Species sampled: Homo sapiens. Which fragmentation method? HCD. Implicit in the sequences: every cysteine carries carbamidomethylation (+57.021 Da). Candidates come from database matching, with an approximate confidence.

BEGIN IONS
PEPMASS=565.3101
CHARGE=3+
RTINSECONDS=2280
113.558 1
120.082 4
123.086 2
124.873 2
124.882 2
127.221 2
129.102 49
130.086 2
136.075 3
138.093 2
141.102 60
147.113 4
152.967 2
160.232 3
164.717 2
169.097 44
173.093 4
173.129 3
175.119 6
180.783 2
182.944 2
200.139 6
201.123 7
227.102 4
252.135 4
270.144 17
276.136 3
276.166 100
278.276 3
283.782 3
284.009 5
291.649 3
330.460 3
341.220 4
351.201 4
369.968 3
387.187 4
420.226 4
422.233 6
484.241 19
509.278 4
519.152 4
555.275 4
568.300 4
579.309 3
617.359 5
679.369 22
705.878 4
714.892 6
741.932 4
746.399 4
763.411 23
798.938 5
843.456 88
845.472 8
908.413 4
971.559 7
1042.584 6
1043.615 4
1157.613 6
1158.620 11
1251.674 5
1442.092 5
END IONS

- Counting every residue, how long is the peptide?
  Residue count: 16.

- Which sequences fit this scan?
  PAPATVDAKPELLDTR [0.99]

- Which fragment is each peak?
  m/z 141.102: a2
m/z 169.097: b2
m/z 173.093: AT internal
m/z 173.129: TV-CO internal
m/z 175.119: y1
m/z 200.139: AK internal
m/z 201.123: TV internal
m/z 227.102: PE internal
m/z 252.135: PAT-H2O internal
m/z 270.144: PAT internal
m/z 276.166: y2
m/z 387.187: ATVD internal
m/z 420.226: b5-H2O
m/z 422.233: y7++
m/z 484.241: PATVD internal
m/z 509.278: y14+++
m/z 555.275: PATVDA internal
m/z 568.300: PELLD internal
m/z 579.309: y10++
m/z 617.359: y5
m/z 679.369: y12++
m/z 705.878: y13-H2O++
m/z 714.892: y13++
m/z 746.399: y6
m/z 763.411: y14++
m/z 798.938: y15++
m/z 843.456: y7
m/z 971.559: y8
m/z 1042.584: y9
m/z 1157.613: y10